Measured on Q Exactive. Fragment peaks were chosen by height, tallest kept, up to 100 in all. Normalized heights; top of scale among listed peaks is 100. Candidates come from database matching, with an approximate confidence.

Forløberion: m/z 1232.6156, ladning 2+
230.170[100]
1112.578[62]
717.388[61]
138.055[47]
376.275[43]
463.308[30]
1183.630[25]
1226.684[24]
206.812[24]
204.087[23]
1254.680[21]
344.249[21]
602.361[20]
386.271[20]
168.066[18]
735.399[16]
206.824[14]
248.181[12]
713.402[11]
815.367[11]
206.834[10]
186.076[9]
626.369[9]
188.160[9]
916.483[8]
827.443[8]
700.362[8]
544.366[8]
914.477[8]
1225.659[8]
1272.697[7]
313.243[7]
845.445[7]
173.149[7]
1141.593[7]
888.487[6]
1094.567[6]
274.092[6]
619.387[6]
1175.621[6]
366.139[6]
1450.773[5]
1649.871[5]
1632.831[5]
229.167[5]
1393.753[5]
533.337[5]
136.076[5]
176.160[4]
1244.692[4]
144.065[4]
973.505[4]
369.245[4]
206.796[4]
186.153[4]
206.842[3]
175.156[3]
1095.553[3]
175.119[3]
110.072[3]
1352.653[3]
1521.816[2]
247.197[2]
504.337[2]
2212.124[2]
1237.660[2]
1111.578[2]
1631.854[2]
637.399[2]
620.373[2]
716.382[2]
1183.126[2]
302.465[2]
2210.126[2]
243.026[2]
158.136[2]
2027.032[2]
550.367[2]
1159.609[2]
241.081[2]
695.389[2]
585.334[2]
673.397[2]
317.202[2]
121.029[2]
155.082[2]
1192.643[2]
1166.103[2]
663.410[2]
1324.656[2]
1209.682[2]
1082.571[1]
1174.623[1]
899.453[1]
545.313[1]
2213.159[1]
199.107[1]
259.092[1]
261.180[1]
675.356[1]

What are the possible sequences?
(tmt)-RFS(ph)DQAGPAIPTSNSYSK(tmt) (secure)

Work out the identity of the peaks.
y1 +K(tmt) 376.275 | y2 +S 463.308 | y3 +Y 626.369 | y4 +S 713.402 | y5 +N 827.443 | y6 +S 914.477 | y8 +PT 1112.578 | y9 +I 1225.659 | y11 +PA 1393.753 | y12 +G 1450.773 | y13 +A 1521.816 | y14 +Q 1649.871 | b1 +(tmt)-R 386.271 | b2 +F 533.337 | b4 +S(ph)D 815.367 | b10 1352.653 | y4-H2O 695.389 | y8-H2O 1094.567 | y8-NH3 1095.553 | y14-H2O 1631.854 | y14-NH3 1632.831 | b3-H3PO4 602.361 | b4-H3PO4 717.388 | b5-H3PO4 845.445 | b6-H3PO4 916.483 | b7-H3PO4 973.505 | b9-H3PO4 1141.593 | b10-H3PO4 1254.680 | a10 1324.656 | precursor-H3PO4^2 1183.630 | int(GP) 155.082 | int(PT) 199.107 | Y immonium 136.076 | whole tag 230.170

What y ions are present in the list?
y1, y2, y3, y4, y5, y6, y8, y9, y11, y12, y13 and y14.

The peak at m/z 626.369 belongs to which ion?
mz=626.369; ion=y3; description=the last 3 residues (YSK), charge 1+

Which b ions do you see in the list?
b1, b2, b4 and b10.